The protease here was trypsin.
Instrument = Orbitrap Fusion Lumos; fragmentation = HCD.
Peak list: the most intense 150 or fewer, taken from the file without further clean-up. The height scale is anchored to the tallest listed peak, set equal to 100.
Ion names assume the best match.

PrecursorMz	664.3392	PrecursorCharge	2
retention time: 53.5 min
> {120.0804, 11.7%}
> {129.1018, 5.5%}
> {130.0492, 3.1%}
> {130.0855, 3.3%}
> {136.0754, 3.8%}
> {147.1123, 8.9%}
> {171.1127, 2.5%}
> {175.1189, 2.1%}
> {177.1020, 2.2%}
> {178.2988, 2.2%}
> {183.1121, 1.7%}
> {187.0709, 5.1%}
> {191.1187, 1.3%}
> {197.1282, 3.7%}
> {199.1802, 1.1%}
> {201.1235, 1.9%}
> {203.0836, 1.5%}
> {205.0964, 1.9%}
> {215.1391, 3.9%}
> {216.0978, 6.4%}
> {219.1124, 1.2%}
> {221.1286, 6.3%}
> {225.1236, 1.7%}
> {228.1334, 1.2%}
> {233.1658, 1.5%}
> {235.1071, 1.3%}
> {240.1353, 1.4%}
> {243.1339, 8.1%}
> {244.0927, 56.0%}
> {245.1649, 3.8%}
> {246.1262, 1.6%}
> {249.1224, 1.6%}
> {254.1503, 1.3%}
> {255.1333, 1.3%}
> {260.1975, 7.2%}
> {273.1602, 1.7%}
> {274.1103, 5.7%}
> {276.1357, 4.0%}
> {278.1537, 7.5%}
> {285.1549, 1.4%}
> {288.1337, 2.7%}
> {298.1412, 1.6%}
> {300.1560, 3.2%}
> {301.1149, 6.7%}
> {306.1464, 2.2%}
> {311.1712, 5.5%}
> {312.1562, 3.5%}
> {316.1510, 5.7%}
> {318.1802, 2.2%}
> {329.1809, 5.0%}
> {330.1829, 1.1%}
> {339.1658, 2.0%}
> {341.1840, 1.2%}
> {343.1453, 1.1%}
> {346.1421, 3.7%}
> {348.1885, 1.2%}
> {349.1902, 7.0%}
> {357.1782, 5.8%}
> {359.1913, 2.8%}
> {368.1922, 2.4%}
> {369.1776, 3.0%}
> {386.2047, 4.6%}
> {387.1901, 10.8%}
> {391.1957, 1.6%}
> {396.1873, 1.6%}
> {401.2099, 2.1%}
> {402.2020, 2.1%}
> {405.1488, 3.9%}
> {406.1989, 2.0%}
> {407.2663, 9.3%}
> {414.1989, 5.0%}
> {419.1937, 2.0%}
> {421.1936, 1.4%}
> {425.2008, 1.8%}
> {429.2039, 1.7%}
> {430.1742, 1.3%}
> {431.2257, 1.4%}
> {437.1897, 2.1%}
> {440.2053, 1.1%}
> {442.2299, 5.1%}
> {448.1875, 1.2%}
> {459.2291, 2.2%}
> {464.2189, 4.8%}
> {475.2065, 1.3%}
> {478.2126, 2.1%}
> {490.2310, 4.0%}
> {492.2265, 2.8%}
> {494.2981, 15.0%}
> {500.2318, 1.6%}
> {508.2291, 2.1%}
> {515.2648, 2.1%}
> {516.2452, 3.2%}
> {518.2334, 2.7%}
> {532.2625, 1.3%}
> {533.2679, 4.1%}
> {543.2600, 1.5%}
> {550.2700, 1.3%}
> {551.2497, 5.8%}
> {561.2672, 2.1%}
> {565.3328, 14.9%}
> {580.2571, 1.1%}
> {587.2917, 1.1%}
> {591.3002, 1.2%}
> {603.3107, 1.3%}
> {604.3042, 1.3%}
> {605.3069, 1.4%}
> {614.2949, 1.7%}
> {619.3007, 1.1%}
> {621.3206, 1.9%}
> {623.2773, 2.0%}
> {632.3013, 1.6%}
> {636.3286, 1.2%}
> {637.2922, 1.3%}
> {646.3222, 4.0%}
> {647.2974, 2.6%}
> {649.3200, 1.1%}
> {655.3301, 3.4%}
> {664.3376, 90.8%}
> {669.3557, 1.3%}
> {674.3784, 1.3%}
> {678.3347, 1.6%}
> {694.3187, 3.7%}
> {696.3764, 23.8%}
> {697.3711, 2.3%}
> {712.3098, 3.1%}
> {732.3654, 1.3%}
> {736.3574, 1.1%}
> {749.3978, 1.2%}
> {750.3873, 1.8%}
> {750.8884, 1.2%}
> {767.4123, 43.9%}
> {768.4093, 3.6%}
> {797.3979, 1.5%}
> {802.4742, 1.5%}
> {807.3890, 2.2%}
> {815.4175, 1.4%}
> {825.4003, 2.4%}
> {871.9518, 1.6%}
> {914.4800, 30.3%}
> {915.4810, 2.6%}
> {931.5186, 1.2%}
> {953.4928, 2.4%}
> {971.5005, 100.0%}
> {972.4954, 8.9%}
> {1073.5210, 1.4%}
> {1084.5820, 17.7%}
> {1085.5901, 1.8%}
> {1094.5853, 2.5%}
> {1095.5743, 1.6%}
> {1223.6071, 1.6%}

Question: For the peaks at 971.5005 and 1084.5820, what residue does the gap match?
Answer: The interval measures 113.0815 and matches leucine or isoleucine (L/I), residue mass 113.0841.

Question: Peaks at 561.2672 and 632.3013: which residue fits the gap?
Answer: The match is alanine (A): gap 71.0341, residue mass 71.0371.

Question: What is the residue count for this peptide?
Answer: 13 residues in total.

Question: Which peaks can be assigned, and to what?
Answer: 147.11 y1 +K; 260.20 y2 +L; 407.27 y3 +F; 494.30 y4 +S; 565.33 y5 +A; 696.38 y6 +M; 767.41 y7 +A; 914.48 y8 +F; 971.50 y9 +G; 1084.58 y10 +L; 244.09 b3 +GGE; 357.18 b4 +L; 414.20 b5 +G; 561.27 b6 +F; 632.30 b7 +A; 129.10 y1-H2O; 130.09 y1-NH3; 749.40 y7-H2O; 750.39 y7-NH3; 953.49 y9-H2O; 339.17 b4-H2O; 396.19 b5-H2O; 543.26 b6-H2O; 614.29 b7-H2O; 216.10 a3; 329.18 a4; 386.20 a5; 533.27 a6; 655.33 parent-H2O++; 664.34 parent++; 171.11 int. LG; 177.10 int. GF-CO; 187.07 int. GE; 191.12 int. FA-CO; 203.08 int. AM; 205.10 int. GF; 215.14 int. EL-CO; 219.11 int. FA; 225.12 int. EL-H2O; 235.11 int. SF; 243.13 int. EL; 276.14 int. GFA; 288.13 int. ASF-H2O; 300.16 int. GEL; 306.15 int. ASF; 318.18 int. LGF; 421.19 int. FAMA; 120.08 F immonium; 330.18 a4 13C; 768.41 y7 13C; 915.48 y8 13C; 972.50 y9 13C; 1085.59 y10 13C

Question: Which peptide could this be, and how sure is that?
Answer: GGELGFAMASFLK (prob. 0.99)

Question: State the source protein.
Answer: Acyl-coenzyme A thioesterase 3 (Acot3, Q9QYR7), residues 245 to 257; number of other genes with the same peptide: 1.